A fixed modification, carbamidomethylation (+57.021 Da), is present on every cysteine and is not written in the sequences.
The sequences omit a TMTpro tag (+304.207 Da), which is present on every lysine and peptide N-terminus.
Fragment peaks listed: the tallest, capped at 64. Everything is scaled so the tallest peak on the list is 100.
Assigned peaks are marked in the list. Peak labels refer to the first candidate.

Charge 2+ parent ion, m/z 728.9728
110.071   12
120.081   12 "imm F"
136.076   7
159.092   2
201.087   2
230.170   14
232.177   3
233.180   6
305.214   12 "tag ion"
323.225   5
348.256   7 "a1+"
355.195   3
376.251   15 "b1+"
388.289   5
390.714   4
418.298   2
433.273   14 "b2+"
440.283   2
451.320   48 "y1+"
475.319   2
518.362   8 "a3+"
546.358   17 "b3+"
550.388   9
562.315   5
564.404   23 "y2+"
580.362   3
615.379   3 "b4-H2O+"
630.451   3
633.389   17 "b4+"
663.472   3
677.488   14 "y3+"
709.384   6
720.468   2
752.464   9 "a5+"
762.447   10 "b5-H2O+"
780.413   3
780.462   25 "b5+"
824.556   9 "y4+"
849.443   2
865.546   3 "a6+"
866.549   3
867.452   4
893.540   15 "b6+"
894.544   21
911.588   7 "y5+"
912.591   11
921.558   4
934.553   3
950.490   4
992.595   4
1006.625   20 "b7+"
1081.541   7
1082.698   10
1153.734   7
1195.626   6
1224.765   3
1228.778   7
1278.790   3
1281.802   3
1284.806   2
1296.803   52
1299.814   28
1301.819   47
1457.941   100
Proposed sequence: AGISFIIK
Estimated probability: 99%
Share of listed intensity explained: 40%; Bond coverage: 7 of 7; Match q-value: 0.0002; Organism: Rattus norvegicus

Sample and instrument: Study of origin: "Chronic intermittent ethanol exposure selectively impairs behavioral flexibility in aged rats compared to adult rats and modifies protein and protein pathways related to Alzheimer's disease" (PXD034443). Sample: Rattus norvegicus. Recorded for this sample: material: hippocampus; time: young adult (8 weeks old at start); tmt mix: ethanol gavage and water gavage rats; fraction: 22. Digestion of the proteins employed trypsin. Data acquired on Q Exactive HF.